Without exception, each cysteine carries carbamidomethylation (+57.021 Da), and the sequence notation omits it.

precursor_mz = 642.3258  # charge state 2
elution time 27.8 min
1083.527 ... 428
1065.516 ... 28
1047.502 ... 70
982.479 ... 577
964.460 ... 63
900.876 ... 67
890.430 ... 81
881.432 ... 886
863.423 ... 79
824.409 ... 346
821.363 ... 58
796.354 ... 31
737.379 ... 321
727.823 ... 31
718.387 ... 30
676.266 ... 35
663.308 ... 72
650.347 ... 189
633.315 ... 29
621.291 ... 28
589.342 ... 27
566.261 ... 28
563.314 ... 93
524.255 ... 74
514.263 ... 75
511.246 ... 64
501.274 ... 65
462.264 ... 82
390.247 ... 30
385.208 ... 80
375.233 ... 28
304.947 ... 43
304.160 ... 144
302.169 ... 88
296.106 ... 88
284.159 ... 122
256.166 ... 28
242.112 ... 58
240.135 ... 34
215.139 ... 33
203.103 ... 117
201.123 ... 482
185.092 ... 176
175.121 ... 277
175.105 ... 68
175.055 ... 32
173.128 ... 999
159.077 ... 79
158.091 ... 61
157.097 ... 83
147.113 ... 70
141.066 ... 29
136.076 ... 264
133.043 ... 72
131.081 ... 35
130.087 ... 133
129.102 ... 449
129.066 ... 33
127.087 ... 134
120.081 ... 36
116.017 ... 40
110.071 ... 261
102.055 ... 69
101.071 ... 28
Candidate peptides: {"SLTTGSSSTSSLR": "very strong, 99%"}
Chemical formula: C50H90N16O23
Theoretical neutral mass: 1282.6365 Da
Matched intensity: 65%
Organism: Dreissena polymorpha
Observed mass: 1282.637 Da
Ions assigned:
131.081	internal TG-CO
141.066	internal TG-H2O
158.091	y1-NH3
159.077	internal TG
173.128	a2
175.121	y1
185.092	internal TT-H2O
201.123	b2
203.103	internal TT
215.139	internal LT
284.159	b3-H2O
302.169	b3
375.233	y3
385.208	b4-H2O
462.264	y4
563.314	y5
633.315	parent-H2O^2
650.347	y6
737.379	y7
824.409	y8
863.423	y9-H2O
881.432	y9
964.460	y10-H2O
982.479	y10
1065.516	y11-H2O
1083.527	y11

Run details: The sample is from Dreissena polymorpha. Enzyme: trypsin. Spectra were acquired on Q Exactive.